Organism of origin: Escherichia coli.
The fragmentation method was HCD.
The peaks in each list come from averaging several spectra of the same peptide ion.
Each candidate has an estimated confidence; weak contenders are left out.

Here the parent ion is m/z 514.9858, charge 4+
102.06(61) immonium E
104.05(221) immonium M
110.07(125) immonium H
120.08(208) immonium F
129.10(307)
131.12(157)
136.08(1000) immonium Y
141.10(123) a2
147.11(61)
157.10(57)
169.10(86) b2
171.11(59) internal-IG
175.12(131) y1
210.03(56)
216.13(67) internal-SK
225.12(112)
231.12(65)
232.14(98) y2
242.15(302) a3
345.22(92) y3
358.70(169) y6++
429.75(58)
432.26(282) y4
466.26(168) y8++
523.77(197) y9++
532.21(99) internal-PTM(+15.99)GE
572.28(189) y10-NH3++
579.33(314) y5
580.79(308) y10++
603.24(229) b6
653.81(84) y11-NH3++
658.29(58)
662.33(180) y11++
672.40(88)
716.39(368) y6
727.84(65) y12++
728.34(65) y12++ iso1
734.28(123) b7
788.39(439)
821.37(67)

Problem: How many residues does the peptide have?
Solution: 18 residues.

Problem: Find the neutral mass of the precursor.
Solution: It comes to 2055.914 Da, via (m/z − 1.00728) × 4.

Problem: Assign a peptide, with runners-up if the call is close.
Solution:
1. APTM(+15.99)GEMYNDSKHFSIGR, probability 90%
2. APTMGEM(+15.99)YNDSKHFSIGR, probability 5%
Localization is not certain.

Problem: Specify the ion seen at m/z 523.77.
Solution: Peak at m/z 523.77, assigned y9++: the last 9 residues (DSKHFSIGR), charge 2+.

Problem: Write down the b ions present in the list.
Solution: b2, b6 and b7.

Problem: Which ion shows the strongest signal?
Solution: m/z 136.08 is identified as immonium Y, representing the immonium ion of tyrosine.